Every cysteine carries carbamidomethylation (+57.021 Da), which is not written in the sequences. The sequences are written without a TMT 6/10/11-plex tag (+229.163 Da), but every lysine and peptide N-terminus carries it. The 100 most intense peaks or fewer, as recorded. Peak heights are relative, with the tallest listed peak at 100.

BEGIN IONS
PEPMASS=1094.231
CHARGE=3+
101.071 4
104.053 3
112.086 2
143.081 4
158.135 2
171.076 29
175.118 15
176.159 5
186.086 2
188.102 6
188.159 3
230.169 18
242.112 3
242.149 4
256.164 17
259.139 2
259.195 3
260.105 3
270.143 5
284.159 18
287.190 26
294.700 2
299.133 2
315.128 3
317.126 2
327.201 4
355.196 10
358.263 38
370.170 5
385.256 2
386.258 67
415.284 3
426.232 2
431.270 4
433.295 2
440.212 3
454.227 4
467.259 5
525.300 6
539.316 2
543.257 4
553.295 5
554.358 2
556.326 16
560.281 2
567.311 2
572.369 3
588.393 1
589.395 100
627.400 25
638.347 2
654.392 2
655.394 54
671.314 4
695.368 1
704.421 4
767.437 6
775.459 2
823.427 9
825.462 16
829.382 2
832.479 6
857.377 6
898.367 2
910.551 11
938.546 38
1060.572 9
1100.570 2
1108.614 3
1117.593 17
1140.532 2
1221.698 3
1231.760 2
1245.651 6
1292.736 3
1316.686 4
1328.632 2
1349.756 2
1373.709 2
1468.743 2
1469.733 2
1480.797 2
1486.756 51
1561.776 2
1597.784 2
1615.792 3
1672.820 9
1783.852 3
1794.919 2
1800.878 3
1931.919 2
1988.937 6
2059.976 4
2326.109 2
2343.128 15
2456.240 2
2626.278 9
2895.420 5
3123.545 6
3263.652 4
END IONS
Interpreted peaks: y1 +R = 175.118 | y3 +GK = 589.395 | y4 +D = 704.421 | y5 +A = 775.459 | y6 +G = 832.479 | y8 +PM = 1060.572 | y9 +G = 1117.593 | y10 +Q = 1245.651 | y11 +A = 1316.686 | y12 +G = 1373.709 | y13 +P[+15.9949] = 1486.756 | y14 +E = 1615.792 | y15 +G = 1672.820 | y16 +Q = 1800.878 | y17 +M = 1931.919 | y18 +G = 1988.937 | y19 +A = 2059.976 | y22 +P[+15.9949]GL = 2343.128 | y25 +P[+15.9949]GI = 2626.278 | y28 +P[+15.9949]GV = 2895.420 | b1 +G = 287.190 | b2 +V = 386.258 | b4 +P[+15.9949]G = 556.326 | b5 +V = 655.394 | b7 +P[+15.9949]G = 825.462 | b8 +I = 938.546 | b10 +P[+15.9949]G = 1108.614 | b11 +L = 1221.698 | b12 +A = 1292.736 | b13 +G = 1349.756 | b14 +M = 1480.797 | b17 +QGE = 1794.919 | y3-NH3 = 572.369 | y9-NH3 = 1100.570 | y13-H2O = 1468.743 | y14-H2O = 1597.784 | y16-NH3 = 1783.852 | y22-NH3 = 2326.109 | a1 = 259.195 | a2 = 358.263 | a5 = 627.400 | a8 = 910.551 | internal P[+15.9949]G-CO = 143.081 | internal P[+15.9949]G = 171.076 | internal QG = 186.086 | internal P[+15.9949]GA = 242.112 | internal GLA = 242.149 | internal MQ = 260.105 | internal VP[+15.9949]G = 270.143 | internal P[+15.9949]GI = 284.159 | internal QGE = 315.128 | internal GMQ = 317.126 | internal P[+15.9949]GLA = 355.196 | internal P[+15.9949]GAQ = 370.170 | internal GK = 415.284 | internal P[+15.9949]GVP[+15.9949]G = 440.212 | internal P[+15.9949]GIP[+15.9949]G = 454.227 | internal P[+15.9949]GLAGM = 543.257 | internal P[+15.9949]GVP[+15.9949]GI = 553.295 | internal P[+15.9949]GIP[+15.9949]GL = 567.311 | imm(Q) = 101.071 | imm(M) = 104.053 | imm(R-NH3) = 112.086 | tag ion = 230.169
Leading candidate: GVP[+15.9949]GVP[+15.9949]GIP[+15.9949]GLAGMQGEP[+15.9949]GAQGPMGADGKR
Probability correct: 0.75

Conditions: The sample under study is from Nematostella vectensis. Sample details: material: decellularized mesoglea (extracellular matrix). Proteins were subjected to digestion with trypsin. Measured on Q Exactive.